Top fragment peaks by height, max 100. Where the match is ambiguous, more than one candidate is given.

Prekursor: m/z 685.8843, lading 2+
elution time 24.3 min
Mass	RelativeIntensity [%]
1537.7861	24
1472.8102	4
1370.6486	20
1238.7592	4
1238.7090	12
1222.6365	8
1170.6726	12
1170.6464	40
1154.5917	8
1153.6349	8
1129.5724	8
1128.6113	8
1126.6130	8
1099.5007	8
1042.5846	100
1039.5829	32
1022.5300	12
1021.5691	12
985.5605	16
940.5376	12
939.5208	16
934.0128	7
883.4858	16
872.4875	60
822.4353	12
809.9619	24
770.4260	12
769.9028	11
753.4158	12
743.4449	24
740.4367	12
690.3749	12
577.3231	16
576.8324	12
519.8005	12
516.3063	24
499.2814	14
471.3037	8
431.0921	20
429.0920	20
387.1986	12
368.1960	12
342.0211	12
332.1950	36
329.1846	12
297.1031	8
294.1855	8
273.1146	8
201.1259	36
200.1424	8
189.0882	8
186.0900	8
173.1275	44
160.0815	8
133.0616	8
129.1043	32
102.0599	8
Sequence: SIQGIENLALKAN
Match confidence: confident
Alternative assignments: n/a
Bond coverage: 8 of 12; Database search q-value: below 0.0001
Labelled peaks:
- y1, 133.0616
- a2, 173.1275
- y2-18, 186.0900
- KA internal, 200.1424
- b2, 201.1259
- b3, 329.1846
- y3, 332.1950
- b4-18, 368.1960
- b5, 499.2814
- y5, 516.3063
- y11-18(2+), 576.8324
- y11-17(2+), 577.3231
- y7, 743.4449
- y8, 872.4875
- y9, 985.5605
- b10-18, 1021.5691
- b10, 1039.5829
- y10, 1042.5846
- y11-17, 1153.6349
- y11, 1170.6464
- b12, 1238.7090

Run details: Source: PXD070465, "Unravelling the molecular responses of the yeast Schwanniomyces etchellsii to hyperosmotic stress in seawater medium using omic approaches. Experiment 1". Protein digestion was performed with trypsin. Instrument of acquisition: TripleTOF 6600+.